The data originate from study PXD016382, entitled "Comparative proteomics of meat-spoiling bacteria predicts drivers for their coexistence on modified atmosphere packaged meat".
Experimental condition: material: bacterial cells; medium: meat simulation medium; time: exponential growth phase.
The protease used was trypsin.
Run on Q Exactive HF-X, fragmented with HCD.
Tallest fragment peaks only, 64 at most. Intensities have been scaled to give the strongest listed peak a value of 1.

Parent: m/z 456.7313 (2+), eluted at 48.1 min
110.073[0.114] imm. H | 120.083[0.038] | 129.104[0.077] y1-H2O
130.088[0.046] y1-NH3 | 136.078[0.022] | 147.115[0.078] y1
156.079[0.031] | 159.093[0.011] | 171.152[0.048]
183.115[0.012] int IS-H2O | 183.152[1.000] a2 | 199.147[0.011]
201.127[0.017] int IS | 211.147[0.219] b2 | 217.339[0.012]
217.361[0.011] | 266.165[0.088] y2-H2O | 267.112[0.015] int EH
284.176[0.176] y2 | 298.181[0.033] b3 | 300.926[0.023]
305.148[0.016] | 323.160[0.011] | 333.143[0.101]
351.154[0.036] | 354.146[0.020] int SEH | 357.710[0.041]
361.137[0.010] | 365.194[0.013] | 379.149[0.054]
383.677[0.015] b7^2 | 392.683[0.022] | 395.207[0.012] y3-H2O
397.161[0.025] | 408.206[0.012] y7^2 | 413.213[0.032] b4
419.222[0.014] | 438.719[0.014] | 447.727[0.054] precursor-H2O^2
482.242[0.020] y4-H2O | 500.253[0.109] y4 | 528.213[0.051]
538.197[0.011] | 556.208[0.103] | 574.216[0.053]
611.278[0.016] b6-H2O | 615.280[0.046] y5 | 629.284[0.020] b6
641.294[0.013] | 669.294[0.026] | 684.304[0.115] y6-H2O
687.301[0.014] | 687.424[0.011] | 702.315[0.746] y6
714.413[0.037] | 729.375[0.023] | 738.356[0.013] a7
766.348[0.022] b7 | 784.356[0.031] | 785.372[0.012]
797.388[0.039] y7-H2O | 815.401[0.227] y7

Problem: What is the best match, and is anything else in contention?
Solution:
#1 PISDSEHK, near certain

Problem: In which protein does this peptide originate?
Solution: L-lactate dehydrogenase (lctE, A0A1D2KFU4, Brochothrix thermosphacta), residues 286 to 293.